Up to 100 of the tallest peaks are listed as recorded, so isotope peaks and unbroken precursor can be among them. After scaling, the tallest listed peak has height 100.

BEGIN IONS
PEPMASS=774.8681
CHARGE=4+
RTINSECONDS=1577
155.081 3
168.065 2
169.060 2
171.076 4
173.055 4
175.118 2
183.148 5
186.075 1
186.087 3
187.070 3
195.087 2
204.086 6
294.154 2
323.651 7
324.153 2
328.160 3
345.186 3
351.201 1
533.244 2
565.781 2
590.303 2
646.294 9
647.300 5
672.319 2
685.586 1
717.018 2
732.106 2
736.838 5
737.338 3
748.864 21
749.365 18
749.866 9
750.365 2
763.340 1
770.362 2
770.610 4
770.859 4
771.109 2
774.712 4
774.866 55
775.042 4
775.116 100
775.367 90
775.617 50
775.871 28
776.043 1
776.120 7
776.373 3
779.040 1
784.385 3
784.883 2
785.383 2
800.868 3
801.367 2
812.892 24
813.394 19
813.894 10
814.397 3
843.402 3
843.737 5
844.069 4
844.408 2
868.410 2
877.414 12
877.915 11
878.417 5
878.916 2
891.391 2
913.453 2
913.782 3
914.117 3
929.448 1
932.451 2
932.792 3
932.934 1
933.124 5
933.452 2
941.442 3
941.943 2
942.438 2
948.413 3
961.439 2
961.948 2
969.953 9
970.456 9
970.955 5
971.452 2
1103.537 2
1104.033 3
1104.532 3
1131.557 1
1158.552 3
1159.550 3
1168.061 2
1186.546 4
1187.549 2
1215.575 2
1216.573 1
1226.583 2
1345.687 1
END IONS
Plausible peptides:
1. GDEGPIGHQGPIGQEGAPGRP(+15.99)GSP(+15.99)GLP(+15.99)GMP(+15.99)GR | 70%
2. something unlisted | 30%
Observed mass: 3095.443 Da
Peak identities:
- internal-GP, 155.08
- internal-EG-18, 169.06
- internal-P(+15.99)G, 171.08
- b2, 173.06
- y1, 175.12
- internal-QG, 186.09
- internal-EG, 187.07
- internal-GH, 195.09
- y6^2, 323.65
- y6^2 isotope, 324.15
- y3-17, 328.16
- y3, 345.19
- y5, 533.24
- internal-PIGHQG, 590.30
- y6, 646.29
- y6 isotope, 647.30
- b14^2, 672.32
- y22^3, 717.02
- b15^2, 736.84
- b15^2 isotope, 737.34
- y15^2, 748.86
- y15^2 isotope, 749.37
- y15^2 2nd isotope, 749.87
- y15^2 3rd isotope, 750.37
- b8, 763.34
- p-18^4, 770.36
- p-17^4, 770.61
- p-17^4 isotope, 770.86
- p-17^4 2nd isotope, 771.11
- p^4, 774.87
- p^4 isotope, 775.12
- p^4 2nd isotope, 775.37
- p^4 3rd isotope, 775.62
- y16^2, 784.39
- y16^2 isotope, 784.88
- y16^2 2nd isotope, 785.38
- b17^2, 800.87
- b17^2 isotope, 801.37
- y17^2, 812.89
- y17^2 isotope, 813.39
- y17^2 2nd isotope, 813.89
- y17^2 3rd isotope, 814.40
- y26^3, 843.40
- y26^3 isotope, 843.74
- y26^3 2nd isotope, 844.07
- y26^3 3rd isotope, 844.41
- y18-18^2, 868.41
- y18^2, 877.41
- y18^2 isotope, 877.92
- y18^2 2nd isotope, 878.42
- y18^2 3rd isotope, 878.92
- b9, 891.39
- y28^3, 913.45
- y28^3 isotope, 913.78
- y28^3 2nd isotope, 914.12
- y9, 929.45
- y29^3, 932.45
- y29^3 isotope, 932.79
- y19-17^2, 932.93
- y29^3 2nd isotope, 933.12
- y29^3 3rd isotope, 933.45
- y19^2, 941.44
- y19^2 isotope, 941.94
- y19^2 2nd isotope, 942.44
- b10, 948.41
- y20-17^2, 961.44
- y20-17^2 isotope, 961.95
- y20^2, 969.95
- y20^2 isotope, 970.46
- y20^2 2nd isotope, 970.96
- y20^2 3rd isotope, 971.45
- y23^2, 1103.54
- y23^2 isotope, 1104.03
- y23^2 2nd isotope, 1104.53
- b12, 1158.55
- b12 isotope, 1159.55
- y12, 1186.55
- y12 isotope, 1187.55
- b13, 1215.58
- b13 isotope, 1216.57

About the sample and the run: Protease for the digest: trypsin. The peptide ions were fragmented by HCD.